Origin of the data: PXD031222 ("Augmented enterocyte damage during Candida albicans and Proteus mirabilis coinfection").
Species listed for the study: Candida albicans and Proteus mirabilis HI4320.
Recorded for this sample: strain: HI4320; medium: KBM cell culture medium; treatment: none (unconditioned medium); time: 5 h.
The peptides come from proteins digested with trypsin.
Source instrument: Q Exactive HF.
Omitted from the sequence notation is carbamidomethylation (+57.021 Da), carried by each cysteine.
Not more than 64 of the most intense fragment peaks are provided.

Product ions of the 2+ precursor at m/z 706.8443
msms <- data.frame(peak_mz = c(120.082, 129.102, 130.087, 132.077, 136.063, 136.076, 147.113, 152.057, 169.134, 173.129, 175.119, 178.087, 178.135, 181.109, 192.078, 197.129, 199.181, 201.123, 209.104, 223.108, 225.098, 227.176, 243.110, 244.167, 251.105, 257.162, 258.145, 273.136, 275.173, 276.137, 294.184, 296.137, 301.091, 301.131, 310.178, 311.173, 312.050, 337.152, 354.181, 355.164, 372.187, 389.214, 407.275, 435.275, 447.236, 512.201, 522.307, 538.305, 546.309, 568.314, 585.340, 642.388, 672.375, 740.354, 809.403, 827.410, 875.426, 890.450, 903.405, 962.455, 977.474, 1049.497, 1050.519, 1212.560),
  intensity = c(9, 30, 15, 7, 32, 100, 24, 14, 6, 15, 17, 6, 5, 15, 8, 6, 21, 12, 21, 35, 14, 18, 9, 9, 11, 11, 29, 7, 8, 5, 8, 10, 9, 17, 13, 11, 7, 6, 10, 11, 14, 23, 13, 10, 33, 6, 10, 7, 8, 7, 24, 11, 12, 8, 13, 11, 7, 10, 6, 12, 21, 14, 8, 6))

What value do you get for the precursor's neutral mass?
The calculation (m/z − 1.00728) × 2 returns 1411.674 Da.

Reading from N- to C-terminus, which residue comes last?
Lysine [K].

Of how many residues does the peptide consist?
Length: 12 residues.

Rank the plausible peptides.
{"LSYSSNNTVHYK": "99%"}

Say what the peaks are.
y1-H2O 129.10 | y1-NH3 130.09 | immonium Y 136.08 | y1 147.11 | a2 173.13 | b2 201.12 | y2 310.18 | y3 447.24 | y4 546.31 | y7 875.43 | y8 962.46 | y9 1049.50 | y10 1212.56

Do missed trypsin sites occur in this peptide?
None.

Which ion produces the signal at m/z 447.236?
The peak at m/z 447.236 is assigned to y3, which represents the last 3 residues (HYK), charge 1+.

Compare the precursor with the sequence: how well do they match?
We calculate m/z 706.8439, so the error is +0.6 ppm.